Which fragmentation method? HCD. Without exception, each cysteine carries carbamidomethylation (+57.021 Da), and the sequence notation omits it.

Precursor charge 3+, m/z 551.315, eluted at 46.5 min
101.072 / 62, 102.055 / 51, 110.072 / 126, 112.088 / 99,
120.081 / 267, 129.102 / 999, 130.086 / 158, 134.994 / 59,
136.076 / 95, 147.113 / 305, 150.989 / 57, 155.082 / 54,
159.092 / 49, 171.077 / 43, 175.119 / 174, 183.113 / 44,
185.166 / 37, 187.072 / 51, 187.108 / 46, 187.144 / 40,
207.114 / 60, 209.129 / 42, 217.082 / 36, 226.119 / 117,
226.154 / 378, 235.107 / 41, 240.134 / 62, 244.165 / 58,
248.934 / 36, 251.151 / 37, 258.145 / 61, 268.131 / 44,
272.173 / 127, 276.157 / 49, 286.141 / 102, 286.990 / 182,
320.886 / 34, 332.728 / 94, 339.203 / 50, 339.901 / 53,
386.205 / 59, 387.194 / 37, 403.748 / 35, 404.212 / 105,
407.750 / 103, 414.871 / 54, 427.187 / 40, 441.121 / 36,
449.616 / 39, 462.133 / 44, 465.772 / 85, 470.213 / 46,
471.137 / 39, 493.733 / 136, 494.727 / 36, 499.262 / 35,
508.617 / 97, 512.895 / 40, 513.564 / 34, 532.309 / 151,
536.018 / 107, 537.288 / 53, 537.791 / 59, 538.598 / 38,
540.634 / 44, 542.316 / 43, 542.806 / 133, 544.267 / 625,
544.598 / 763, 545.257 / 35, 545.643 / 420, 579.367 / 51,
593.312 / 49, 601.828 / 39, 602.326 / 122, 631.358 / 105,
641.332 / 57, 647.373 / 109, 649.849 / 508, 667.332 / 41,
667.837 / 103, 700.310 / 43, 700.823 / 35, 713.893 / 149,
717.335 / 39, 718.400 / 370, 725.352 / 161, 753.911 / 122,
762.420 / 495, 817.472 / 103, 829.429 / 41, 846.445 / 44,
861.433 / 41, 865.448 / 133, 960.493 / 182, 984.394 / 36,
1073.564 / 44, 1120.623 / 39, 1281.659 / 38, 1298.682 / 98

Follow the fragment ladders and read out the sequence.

Neutral mass 1650.923 Da (precursor m/z 551.315, 3+).

Starting from water plus a proton (19.018), the y series reads from the C-terminus:
y1 147.113: +128.095 = K
y2 276.157: +129.044 = E
y3 404.212: +128.055 = Q
y4 532.309: +128.097 = K
y5 718.400: +186.091 = W
y6 846.445: +128.045 = Q
y7 960.493: +114.048 = N
y8 1073.564: +113.071 = L/I
y10 1298.682: +225.118 = a mass that would fit P + Q
From: last y ion; to: whole peptide (MH+); difference: 353.25 = residues left unassigned

b series, read from the N-terminus, starting from a proton (1.007):
b2 226.154: +225.147 = a mass that would fit K + P
b 579.367: +353.213 = residues left unassigned
b 1120.623: +541.256 = residues left unassigned

Given the precursor mass, the b ion at 226.154 and the y ion at 1298.682 break bonds that are 128.10 apart: K

From these steps alone: <225.147>K<225.118>LNQWKQEK. L is written for L/I.

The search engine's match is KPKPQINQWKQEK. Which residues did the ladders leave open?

The gap of 225.147 is KP, calculated 225.148.
The gap of 225.118 is PQ, calculated 225.111.
Total: 1650.921 Da calculated, 1650.923 Da from the precursor.

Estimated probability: 0.99
Peaks accounted for: 129.102 [y1-H2O] | 649.849 [y10^2] | 762.420 [y12^2] | 545.643 [parent-NH3^3] | 226.154 [b2] | 718.400 [y5] | 147.113 [y1] | 960.493 [y7] | 130.086 [y1-NH3] | 532.309 [y4] | 713.893 [y11^2] | 753.911 [y12-NH3^2] | 404.212 [y3] | 1298.682 [y10] | 508.617 [y12^3] | 101.072 [imm(Q)] | 258.145 [y2-H2O] | 386.205 [y3-H2O] | 537.791 [y8^2 13C] | 641.332 [y10-NH3^2] | 537.288 [y8^2] | 579.367 [b5] | 102.055 [imm(E)] | 339.203 [int PQI] | 276.157 [y2] | 159.092 [imm(W)] | 846.445 [y6] | 1073.564 [y8] | 209.129 [b2-NH3] | 829.429 [y6-NH3] | 1120.623 [b9] | 1281.659 [y10-NH3] | 387.194 [y3-NH3] | 403.748 [b7^2]